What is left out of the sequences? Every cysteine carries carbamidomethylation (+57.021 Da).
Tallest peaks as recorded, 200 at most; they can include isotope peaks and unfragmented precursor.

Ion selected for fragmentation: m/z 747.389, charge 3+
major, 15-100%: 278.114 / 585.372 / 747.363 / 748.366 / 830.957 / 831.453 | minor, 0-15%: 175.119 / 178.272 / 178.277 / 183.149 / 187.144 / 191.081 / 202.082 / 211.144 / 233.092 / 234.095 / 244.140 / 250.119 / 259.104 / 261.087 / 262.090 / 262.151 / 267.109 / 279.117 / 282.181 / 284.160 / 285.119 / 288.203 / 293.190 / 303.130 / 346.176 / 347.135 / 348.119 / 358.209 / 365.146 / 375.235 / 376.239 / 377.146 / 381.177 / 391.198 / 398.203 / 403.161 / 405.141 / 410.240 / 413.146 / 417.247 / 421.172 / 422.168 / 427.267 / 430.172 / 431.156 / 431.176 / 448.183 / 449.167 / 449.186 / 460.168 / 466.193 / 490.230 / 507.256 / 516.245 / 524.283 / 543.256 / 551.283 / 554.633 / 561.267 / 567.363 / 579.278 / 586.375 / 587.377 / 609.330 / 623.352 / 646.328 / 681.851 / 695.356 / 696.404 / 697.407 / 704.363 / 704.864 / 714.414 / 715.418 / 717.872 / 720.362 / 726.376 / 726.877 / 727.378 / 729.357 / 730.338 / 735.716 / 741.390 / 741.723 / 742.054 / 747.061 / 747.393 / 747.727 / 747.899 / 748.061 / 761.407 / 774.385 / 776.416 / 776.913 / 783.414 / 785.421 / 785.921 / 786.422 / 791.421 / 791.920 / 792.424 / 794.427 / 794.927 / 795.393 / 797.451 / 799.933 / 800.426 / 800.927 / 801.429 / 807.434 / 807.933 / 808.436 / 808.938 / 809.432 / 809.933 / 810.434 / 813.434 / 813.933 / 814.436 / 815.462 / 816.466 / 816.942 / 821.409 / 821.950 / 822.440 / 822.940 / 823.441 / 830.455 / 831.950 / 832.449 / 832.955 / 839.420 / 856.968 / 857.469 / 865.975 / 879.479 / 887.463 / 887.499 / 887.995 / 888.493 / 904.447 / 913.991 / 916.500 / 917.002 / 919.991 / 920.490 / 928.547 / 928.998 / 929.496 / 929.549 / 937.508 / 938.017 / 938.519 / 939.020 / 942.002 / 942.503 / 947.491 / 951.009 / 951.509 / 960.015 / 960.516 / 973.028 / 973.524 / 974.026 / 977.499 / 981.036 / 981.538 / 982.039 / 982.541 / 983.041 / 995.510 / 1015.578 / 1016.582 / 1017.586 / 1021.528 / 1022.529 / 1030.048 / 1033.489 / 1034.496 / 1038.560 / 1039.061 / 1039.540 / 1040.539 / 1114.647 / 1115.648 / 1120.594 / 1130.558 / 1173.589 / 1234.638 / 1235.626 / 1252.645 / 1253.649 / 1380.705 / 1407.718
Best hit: unassigned
Observed mass: 2239.145 Da

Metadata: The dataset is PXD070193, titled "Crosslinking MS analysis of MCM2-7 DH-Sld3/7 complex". The analysed material came from Saccharomyces cerevisiae. Experimental condition: run type: fraction series; material: purified MCM2-7 double hexamer-Sld3/Sld7 protein complex; treatment: BS3 crosslinking; dose: 5 mM BS3; extract: tryptic peptides, size exclusion enriched crosslinked peptides; fraction: SEC fraction 10. enzyme=trypsin. Recorded on Orbitrap Fusion Lumos.